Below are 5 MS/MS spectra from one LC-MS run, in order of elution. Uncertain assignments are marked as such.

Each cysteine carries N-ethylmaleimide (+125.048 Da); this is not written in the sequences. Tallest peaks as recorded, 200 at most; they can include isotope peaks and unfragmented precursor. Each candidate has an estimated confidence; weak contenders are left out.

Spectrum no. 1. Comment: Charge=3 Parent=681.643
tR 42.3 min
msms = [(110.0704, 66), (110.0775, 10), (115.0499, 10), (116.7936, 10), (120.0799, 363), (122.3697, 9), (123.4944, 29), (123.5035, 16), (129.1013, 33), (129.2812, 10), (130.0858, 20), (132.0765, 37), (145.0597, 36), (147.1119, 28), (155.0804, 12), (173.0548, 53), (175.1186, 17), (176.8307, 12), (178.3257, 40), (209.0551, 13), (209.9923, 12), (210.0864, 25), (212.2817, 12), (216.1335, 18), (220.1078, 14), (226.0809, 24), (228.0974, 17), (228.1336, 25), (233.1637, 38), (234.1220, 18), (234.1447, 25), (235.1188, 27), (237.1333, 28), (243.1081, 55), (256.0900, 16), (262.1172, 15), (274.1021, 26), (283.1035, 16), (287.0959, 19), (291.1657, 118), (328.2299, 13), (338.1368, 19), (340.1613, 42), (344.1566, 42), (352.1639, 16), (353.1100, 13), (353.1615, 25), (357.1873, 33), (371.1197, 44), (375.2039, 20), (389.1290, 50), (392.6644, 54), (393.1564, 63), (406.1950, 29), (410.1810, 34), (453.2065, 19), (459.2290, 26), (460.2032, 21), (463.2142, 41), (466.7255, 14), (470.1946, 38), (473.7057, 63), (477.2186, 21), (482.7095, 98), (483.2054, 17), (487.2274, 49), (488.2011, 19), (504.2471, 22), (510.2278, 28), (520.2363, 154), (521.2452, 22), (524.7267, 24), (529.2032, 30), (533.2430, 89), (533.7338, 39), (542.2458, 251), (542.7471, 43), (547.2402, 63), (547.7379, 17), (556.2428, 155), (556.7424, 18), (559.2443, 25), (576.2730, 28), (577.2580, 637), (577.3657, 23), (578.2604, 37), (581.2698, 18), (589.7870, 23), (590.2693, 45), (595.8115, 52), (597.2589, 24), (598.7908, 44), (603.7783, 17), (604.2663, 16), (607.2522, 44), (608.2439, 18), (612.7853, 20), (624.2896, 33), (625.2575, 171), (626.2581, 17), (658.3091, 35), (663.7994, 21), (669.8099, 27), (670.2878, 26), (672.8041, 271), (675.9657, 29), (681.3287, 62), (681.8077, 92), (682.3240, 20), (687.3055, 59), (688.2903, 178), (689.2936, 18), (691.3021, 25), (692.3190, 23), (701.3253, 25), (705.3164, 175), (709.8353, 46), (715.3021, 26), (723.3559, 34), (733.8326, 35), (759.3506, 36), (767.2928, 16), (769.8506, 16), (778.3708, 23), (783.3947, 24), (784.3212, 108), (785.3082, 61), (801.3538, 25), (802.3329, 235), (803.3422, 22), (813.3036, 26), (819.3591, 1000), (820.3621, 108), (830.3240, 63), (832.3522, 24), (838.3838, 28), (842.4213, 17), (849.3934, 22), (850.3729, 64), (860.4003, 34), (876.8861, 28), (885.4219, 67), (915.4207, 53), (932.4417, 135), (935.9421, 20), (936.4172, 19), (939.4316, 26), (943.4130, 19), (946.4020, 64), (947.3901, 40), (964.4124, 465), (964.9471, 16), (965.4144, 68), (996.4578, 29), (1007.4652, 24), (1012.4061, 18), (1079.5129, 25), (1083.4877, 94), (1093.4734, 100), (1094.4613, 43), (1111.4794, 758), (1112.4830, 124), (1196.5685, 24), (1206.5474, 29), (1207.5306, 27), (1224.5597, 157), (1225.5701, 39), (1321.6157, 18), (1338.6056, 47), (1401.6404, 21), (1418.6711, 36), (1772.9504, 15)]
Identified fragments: 147.1119: y1 | 234.1447: y2 | 291.1657: y3 | 406.1950: y4 | 463.2142: y5 | 520.2363: y6 | 577.2580: y7 | 705.3164: y8 | 353.1615: y8^2 | 819.3591: y9 | 410.1810: y9^2 | 932.4417: y10 | 466.7255: y10^2 | 1079.5129: y11 | 1321.6157: y14 | 1418.6711: y15 | 709.8353: y15^2 | 778.3708: y16^2 | 935.9421: y19^2 | 173.0548: b2 | 274.1021: b3 | 389.1290: b4 | 488.2011: b5 | 625.2575: b6 | 850.3729: b9 | 964.4124: b10 | 482.7095: b10^2 | 1111.4794: b11 | 556.2428: b11^2 | 1224.5597: b12 | 612.7853: b12^2 | 1338.6056: b13 | 669.8099: b13^2 | 733.8326: b14^2 | 876.8861: b18^2 | 129.1013: y1-H2O | 130.0858: y1-NH3 | 216.1335: y2-H2O | 559.2443: y7-H2O | 687.3055: y8-H2O | 688.2903: y8-NH3 | 344.1566: y8-H2O^2 | 801.3538: y9-H2O | 802.3329: y9-NH3 | 915.4207: y10-NH3 | 624.2896: y13-NH3^2 | 1401.6404: y15-NH3 | 701.3253: y15-NH3^2 | 769.8506: y16-NH3^2 | 256.0900: b3-H2O | 371.1197: b4-H2O | 607.2522: b6-H2O | 832.3522: b9-H2O | 946.4020: b10-H2O | 947.3901: b10-NH3 | 473.7057: b10-H2O^2 | 1093.4734: b11-H2O | 1094.4613: b11-NH3 | 547.2402: b11-H2O^2 | 1206.5474: b12-H2O | 1207.5306: b12-NH3 | 603.7783: b12-H2O^2 | 604.2663: b12-NH3^2 | 145.0597: a2 | 460.2032: a5 | 597.2589: a6 | 936.4172: a10 | 1083.4877: a11 | 1196.5685: a12 | 675.9657: prec-NH3^3 | 115.0499: int GG | 155.0804: int PG | 228.1336: int IN | 234.1220: int NF-CO | 235.1188: int HP | 237.1333: int VH | 243.1081: int NQ | 262.1172: int NF | 287.0959: int GGGD | 340.1613: int PGAN | 352.1639: int DVH | 375.2039: int NFI | 453.2065: int TDVH | 487.2274: int PGANF | 110.0704: Imm-H | 120.0799: Imm-F | 547.7379: b11-H2O^2+i | 556.7424: b11^2+i | 578.2604: y7+i | 626.2581: b6+i | 689.2936: y8-NH3+i | 803.3422: y9-NH3+i | 820.3621: y9+i | 965.4144: b10+i | 1112.4830: b11+i | 1225.5701: b12+i
Candidate sequences:
#1 N[+0.9840]GTDVHPGANFINQGGGDGSK: 99%
Modified residues: deamidation on N1
Formula: C84H127N27O33

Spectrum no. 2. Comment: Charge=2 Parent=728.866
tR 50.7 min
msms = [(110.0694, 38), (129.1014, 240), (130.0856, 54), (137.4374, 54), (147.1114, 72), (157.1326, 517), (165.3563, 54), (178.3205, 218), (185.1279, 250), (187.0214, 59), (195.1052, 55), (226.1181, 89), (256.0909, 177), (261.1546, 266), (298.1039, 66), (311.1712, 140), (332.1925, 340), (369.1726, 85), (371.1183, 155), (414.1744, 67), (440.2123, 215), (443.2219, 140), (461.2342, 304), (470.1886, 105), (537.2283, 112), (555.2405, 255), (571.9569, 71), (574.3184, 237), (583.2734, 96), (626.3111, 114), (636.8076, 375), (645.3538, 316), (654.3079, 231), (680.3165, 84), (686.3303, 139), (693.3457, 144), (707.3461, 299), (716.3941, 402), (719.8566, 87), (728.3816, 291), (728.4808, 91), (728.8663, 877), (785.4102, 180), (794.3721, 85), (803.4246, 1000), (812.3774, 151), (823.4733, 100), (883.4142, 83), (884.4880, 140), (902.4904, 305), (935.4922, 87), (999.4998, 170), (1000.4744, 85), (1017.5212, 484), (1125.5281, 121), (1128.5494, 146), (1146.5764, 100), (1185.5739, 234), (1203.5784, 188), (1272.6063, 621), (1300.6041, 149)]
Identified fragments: 147.1114: y1 | 261.1546: y2 | 332.1925: y3 | 461.2342: y4 | 574.3184: y5 | 645.3538: y6 | 716.3941: y7 | 803.4246: y8 | 902.4904: y9 | 1017.5212: y10 | 1203.5784: y12 | 1272.6063: y13 | 636.8076: y13^2 | 693.3457: y14^2 | 185.1279: b2 | 311.1712: b4 | 440.2123: b5 | 555.2405: b6 | 654.3079: b7 | 812.3774: b9 | 883.4142: b10 | 1125.5281: b12 | 129.1014: y1-H2O | 130.0856: y1-NH3 | 443.2219: y4-H2O | 785.4102: y8-H2O | 884.4880: y9-H2O | 999.4998: y10-H2O | 1128.5494: y11-H2O | 1185.5739: y12-H2O | 537.2283: b6-H2O | 794.3721: b9-H2O | 157.1326: a2 | 626.3111: a7 | 719.8566: prec-H2O^2 | 728.8663: prec^2 | 256.0909: int S[-18.0106]GE | 371.1183: int S[-18.0106]GED
Candidate sequences:
#1 ALS[-18.0106]GEDVSAALEANK: 50%
#2 ALSGE[-18.0106]DVSAALEANK: 30%
#3 ALSGED[-18.0106]VSAALEANK: 5%
Same sequence; the site is what is uncertain.

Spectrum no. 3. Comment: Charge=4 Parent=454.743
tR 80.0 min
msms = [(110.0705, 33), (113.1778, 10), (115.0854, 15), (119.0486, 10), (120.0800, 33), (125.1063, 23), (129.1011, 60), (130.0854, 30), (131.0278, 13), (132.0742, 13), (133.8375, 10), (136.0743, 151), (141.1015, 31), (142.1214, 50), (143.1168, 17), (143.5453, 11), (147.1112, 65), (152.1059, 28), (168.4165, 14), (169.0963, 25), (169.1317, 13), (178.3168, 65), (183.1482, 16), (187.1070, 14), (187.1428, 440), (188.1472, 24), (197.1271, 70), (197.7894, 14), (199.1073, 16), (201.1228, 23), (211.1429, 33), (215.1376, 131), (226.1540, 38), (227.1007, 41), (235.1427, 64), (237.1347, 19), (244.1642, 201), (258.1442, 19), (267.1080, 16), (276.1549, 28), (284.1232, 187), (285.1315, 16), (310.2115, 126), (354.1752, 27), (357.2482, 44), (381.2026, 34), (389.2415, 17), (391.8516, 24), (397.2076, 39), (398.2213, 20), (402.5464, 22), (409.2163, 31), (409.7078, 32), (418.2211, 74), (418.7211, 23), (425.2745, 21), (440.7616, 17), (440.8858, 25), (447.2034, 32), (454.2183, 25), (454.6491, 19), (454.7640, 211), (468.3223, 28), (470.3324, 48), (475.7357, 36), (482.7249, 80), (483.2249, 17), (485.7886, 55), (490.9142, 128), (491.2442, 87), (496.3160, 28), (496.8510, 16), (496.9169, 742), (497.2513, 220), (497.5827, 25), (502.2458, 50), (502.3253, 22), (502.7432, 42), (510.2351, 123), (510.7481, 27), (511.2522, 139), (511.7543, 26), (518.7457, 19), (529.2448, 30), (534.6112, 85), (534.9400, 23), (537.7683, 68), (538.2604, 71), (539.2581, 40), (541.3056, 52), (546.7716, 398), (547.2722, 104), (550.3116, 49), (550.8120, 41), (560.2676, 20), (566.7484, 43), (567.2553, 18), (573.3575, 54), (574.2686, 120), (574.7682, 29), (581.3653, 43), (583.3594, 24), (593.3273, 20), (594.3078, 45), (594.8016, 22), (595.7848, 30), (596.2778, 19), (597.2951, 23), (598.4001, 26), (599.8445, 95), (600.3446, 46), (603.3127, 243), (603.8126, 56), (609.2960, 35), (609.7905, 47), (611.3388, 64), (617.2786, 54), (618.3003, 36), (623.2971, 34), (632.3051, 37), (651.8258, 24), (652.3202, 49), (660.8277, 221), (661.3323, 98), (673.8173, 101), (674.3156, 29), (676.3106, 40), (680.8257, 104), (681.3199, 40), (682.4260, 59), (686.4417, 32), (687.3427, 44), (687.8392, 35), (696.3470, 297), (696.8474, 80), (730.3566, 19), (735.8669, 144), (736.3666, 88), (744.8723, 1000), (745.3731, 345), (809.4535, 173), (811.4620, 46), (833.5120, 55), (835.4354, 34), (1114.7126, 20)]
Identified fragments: nothing assigned
Candidate sequences: none found

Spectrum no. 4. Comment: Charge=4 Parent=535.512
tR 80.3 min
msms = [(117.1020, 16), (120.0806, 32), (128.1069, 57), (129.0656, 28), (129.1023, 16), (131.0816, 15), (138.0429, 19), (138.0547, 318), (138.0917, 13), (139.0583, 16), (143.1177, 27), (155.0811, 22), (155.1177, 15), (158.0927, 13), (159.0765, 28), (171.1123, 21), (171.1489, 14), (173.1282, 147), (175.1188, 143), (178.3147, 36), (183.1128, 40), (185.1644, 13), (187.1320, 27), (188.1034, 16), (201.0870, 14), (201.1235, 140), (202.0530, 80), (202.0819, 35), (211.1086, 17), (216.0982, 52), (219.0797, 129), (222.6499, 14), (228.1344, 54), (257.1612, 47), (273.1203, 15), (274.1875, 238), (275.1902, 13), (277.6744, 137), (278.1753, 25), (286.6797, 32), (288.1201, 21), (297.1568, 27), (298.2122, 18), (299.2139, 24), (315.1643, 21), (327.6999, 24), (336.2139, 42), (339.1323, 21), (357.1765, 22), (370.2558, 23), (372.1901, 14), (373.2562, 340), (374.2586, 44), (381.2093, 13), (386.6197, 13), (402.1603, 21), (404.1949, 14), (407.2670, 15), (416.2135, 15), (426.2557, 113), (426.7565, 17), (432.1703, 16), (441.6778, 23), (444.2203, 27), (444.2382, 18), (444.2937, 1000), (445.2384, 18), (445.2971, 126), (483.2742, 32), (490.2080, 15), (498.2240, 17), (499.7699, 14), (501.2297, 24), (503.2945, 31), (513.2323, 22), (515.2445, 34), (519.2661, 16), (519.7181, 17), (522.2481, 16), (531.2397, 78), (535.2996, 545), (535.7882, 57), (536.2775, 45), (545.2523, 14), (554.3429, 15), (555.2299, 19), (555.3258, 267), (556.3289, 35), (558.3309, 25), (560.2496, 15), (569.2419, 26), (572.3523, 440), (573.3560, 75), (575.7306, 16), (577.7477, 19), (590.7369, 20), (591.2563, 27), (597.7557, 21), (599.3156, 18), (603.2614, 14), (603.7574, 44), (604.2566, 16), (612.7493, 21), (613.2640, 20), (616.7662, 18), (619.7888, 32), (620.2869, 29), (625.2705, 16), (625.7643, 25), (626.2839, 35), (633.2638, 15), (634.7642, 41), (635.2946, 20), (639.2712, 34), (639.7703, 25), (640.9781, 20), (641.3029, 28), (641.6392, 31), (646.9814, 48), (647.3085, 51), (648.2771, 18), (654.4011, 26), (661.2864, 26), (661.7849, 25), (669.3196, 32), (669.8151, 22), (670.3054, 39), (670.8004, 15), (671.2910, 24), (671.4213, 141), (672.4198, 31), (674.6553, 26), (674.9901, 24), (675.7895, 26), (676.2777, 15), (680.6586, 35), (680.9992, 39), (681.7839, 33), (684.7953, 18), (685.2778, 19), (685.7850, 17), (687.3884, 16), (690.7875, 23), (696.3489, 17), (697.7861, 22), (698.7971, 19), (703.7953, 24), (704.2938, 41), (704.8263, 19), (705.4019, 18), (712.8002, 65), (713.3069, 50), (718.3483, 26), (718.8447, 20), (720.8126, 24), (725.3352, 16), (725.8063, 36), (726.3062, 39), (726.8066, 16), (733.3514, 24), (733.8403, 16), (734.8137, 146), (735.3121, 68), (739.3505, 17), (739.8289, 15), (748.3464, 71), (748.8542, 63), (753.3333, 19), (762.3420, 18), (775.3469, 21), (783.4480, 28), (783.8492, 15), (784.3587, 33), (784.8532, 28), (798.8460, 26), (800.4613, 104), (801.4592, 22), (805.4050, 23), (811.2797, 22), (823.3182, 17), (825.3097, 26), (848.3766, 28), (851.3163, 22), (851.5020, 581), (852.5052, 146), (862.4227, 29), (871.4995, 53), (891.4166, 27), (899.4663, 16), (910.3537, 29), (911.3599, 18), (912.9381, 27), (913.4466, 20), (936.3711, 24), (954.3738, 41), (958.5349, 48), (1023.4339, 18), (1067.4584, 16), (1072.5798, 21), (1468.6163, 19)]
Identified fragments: nothing assigned
Candidate sequences: no peptide assigned

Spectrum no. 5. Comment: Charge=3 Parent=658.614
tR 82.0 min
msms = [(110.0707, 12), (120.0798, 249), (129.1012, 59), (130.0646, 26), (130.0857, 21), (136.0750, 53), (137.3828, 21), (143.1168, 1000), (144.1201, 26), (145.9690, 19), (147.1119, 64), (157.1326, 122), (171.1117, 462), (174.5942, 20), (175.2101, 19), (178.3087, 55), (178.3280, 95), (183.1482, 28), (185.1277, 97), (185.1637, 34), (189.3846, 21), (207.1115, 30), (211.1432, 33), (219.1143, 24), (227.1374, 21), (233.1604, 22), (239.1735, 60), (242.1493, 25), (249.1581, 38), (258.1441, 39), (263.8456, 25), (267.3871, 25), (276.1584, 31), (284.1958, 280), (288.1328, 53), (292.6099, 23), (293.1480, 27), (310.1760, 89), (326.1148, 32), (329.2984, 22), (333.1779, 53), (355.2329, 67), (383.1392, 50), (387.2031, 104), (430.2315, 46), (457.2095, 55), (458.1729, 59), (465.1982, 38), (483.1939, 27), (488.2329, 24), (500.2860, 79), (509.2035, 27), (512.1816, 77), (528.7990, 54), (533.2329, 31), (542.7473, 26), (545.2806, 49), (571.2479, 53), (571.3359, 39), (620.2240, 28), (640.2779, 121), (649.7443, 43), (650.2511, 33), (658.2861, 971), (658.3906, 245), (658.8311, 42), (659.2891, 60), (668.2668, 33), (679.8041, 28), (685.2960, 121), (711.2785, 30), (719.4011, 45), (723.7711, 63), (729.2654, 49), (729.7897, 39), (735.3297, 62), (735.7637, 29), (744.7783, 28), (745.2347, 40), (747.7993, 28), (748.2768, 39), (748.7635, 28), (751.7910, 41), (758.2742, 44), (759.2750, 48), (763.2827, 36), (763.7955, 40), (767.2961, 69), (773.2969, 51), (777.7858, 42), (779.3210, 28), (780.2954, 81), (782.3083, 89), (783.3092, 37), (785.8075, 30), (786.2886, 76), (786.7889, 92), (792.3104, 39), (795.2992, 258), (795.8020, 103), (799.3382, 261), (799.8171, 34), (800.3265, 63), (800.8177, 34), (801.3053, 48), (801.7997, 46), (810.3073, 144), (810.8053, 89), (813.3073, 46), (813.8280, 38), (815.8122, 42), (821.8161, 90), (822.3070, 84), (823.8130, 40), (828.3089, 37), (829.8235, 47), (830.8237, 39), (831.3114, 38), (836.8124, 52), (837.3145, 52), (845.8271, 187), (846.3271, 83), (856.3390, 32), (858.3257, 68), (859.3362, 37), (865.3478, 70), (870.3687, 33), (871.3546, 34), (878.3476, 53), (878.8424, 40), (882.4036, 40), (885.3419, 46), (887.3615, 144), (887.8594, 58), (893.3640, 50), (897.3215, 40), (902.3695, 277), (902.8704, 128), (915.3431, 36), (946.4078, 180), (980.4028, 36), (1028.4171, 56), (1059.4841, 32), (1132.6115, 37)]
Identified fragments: 147.1119: y1 | 310.1760: y2 | 457.2095: y3 | 571.2479: y4 | 685.2960: y5 | 799.3382: y6 | 946.4078: y7 | 1059.4841: y8 | 649.7443: y10^2 | 810.3073: y13^2 | 845.8271: y14^2 | 902.3695: y15^2 | 171.1117: b2 | 284.1958: b3 | 355.2329: b4 | 915.3431: b9 | 1028.4171: b10 | 129.1012: y1-H2O | 130.0857: y1-NH3 | 293.1480: y2-NH3 | 668.2668: y5-NH3 | 782.3083: y6-NH3 | 882.4036: y7-CH4SO | 465.1982: y7-NH3^2 | 758.2742: y12-NH3^2 | 801.3053: y13-H2O^2 | 836.8124: y14-H2O^2 | 870.3687: y15-CH4SO^2 | 893.3640: y15-H2O^2 | 897.3215: b9-H2O | 143.1168: a2 | 157.1326: int IA-CO | 185.1277: int IA | 219.1143: int FA | 120.0798: Imm-F | 136.0750: Imm-Y | 144.1201: a2+i | 650.2511: y10^2+i | 783.3092: y6-NH3+i | 801.7997: y13-H2O^2+i | 810.8053: y13^2+i | 837.3145: y14-H2O^2+i | 846.3271: y14^2+i | 902.8704: y15^2+i
Candidate sequences:
#1 AVIASSFADIFNNNM[+15.9949]YK + an iron(III) ion in place of three protons (+52.911 Da) (site open): 90%

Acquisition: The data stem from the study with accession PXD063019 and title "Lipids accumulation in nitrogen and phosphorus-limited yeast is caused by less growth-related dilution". Species listed for the study: Yarrowia lipolytica and Rhodotorula toruloides. The sample: strain: IFO0880; material: cells; method: label-free data-dependent acquisition, Orbitrap Fusion Lumos. The peptides result from digestion with trypsin. Tandem mass spectra were obtained by HCD.